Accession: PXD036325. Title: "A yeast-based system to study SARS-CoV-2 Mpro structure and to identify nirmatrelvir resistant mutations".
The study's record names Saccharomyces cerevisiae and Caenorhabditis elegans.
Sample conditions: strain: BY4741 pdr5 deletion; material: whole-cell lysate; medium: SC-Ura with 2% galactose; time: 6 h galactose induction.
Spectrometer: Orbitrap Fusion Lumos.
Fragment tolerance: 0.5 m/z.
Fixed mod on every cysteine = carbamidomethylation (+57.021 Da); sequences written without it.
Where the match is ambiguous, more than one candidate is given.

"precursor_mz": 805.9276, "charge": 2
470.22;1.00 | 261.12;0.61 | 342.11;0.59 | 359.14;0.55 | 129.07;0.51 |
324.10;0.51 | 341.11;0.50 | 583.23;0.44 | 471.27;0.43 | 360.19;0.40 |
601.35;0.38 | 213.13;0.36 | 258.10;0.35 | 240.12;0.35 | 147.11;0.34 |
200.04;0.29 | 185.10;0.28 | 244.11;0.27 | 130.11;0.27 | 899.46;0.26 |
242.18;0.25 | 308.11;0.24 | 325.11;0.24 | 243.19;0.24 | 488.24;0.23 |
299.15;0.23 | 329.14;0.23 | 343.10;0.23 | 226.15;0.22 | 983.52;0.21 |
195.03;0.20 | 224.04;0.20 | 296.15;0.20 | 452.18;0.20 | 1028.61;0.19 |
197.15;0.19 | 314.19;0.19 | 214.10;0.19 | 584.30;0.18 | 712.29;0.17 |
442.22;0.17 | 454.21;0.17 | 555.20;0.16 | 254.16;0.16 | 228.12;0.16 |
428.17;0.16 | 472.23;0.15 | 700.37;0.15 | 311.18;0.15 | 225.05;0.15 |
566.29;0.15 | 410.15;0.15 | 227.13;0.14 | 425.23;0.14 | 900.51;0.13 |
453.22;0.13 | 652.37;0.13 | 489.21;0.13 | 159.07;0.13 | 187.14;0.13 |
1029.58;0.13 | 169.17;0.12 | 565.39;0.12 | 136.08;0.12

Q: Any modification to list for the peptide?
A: Yes, the peptide is modified: cyclisation to pyroglutamate on the N-terminus.

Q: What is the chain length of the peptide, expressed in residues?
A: Residue count: 14.

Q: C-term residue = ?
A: K = lysine.

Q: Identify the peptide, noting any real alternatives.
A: (-17.03)-QTEQLEAQVLQVNK
Conf.: confident, 99%

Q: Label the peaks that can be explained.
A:
m/z 147.11: y1
m/z 261.12: y2
m/z 488.24: y4
m/z 601.35: y5
m/z 700.37: y6
m/z 899.46: y8
m/z 1028.61: y9
m/z 213.13: b2
m/z 342.11: b3
m/z 583.23: b5
m/z 712.29: b6
m/z 129.07: y1-H2O
m/z 244.11: y2-NH3
m/z 195.03: b2-H2O
m/z 324.10: b3-H2O
m/z 452.18: b4-H2O
m/z 566.29: b5-NH3
m/z 185.10: a2
m/z 314.19: a3
m/z 442.22: a4
m/z 555.20: a5
m/z 470.22: b4 or y4-H2O
m/z 900.51: y8 iso1
m/z 1029.58: y9 iso1

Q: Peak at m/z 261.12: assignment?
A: The ion y2 gives the peak at m/z 261.12; it corresponds to the last 2 residues (NK), charge 1+.